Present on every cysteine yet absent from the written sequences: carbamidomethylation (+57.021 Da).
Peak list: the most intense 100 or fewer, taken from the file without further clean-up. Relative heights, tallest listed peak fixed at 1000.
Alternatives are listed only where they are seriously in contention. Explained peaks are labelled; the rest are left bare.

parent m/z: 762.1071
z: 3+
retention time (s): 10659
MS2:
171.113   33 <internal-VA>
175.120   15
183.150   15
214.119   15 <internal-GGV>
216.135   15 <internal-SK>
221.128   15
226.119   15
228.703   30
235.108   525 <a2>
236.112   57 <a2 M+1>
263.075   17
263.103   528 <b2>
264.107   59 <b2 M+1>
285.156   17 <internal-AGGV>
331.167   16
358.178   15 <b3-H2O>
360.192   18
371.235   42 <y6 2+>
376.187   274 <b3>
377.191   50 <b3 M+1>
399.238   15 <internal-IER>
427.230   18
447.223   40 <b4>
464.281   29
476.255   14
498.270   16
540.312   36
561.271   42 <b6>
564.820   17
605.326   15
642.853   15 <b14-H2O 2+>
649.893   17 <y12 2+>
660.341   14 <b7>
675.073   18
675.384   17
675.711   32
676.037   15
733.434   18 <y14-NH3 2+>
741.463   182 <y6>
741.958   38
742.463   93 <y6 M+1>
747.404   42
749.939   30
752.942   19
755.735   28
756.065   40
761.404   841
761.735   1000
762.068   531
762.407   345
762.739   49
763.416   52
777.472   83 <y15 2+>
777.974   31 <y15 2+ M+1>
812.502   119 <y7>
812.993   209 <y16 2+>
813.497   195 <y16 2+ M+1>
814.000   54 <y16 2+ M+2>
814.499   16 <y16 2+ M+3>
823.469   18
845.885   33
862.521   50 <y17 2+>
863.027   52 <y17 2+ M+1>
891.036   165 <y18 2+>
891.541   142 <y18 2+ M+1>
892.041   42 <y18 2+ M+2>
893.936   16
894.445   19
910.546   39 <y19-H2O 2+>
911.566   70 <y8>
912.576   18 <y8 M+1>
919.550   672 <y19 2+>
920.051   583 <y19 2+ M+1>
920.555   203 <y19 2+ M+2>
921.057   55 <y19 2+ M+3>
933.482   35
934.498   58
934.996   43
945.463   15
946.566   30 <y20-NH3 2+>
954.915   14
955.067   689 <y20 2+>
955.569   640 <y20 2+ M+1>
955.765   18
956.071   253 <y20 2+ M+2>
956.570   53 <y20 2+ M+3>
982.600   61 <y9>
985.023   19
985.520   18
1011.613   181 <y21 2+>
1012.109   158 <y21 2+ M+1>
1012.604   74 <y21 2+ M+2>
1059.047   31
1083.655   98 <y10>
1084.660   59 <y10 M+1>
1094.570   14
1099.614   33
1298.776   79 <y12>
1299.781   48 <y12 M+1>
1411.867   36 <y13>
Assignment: DFLAGGVAAAISKTAVAPIERVK [99%]
Mass error: +1.9 ppm
Taxon: Mus musculus
Residues the ladder does not order: D1-F2, S12-K13, P18-K23

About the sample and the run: The biological material was derived from Mus musculus. Sample conditions: material: primary hepatocytes; genotype: liver-specific Cluh knockout. Digestion was done with trypsin. Instrument and fragmentation method: Q Exactive, HCD.